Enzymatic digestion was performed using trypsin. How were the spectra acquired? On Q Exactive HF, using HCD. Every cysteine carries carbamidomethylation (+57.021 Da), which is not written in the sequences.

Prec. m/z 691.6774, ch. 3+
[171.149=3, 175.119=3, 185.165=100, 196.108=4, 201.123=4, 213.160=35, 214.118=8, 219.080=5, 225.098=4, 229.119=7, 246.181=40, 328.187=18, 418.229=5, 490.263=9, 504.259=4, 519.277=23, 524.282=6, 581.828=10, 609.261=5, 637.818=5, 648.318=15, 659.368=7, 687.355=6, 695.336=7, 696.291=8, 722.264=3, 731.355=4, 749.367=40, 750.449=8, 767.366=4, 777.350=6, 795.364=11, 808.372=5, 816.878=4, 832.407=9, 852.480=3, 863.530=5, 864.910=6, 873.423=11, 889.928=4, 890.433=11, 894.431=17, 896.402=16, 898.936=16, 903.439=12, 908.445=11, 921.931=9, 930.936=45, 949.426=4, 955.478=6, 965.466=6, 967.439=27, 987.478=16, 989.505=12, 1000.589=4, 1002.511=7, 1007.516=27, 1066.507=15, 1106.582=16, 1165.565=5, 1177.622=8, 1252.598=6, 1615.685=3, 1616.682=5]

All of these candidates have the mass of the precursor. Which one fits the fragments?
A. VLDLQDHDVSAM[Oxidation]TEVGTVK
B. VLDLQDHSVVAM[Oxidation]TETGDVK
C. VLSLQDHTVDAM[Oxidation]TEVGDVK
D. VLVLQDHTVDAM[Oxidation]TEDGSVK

VLDLQDHSVVAM[Oxidation]TETGDVK, listed as B.

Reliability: 99%
Peak assignments:
* 246.181 = y2 +VK
* 418.229 = y4 +GD
* 519.277 = y5 +T
* 648.318 = y6 +E
* 749.367 = y7 +T
* 896.402 = y8 +M[Oxidation]
* 967.439 = y9 +A
* 1066.507 = y10 +V
* 1252.598 = y12 +SV
* 695.336 = y13++ +H
* 816.878 = y15++ +QD
* 873.423 = y16++ +L
* 930.936 = y17++ +D
* 987.478 = y18++ +L
* 213.160 = b2 +VL
* 328.187 = b3 +D
* 908.445 = b8
* 1007.516 = b9 +V
* 504.259 = b9++
* 1106.582 = b10 +V
* 1177.622 = b11 +A
* 731.355 = y7-H2O
* 832.407 = y8-CH4SO
* 903.439 = y9-CH4SO
* 949.426 = y9-H2O
* 1002.511 = y10-CH4SO
* 808.372 = y15-NH3++
* 864.910 = y16-NH3++
* 898.936 = y17-CH4SO++
* 921.931 = y17-H2O++
* 955.478 = y18-CH4SO++
* 890.433 = b8-H2O
* 989.505 = b9-H2O
* 185.165 = a2
* 201.123 = LD-CO internal
* 219.080 = AM[Oxidation] internal
* 225.098 = HS internal
* 229.119 = LD internal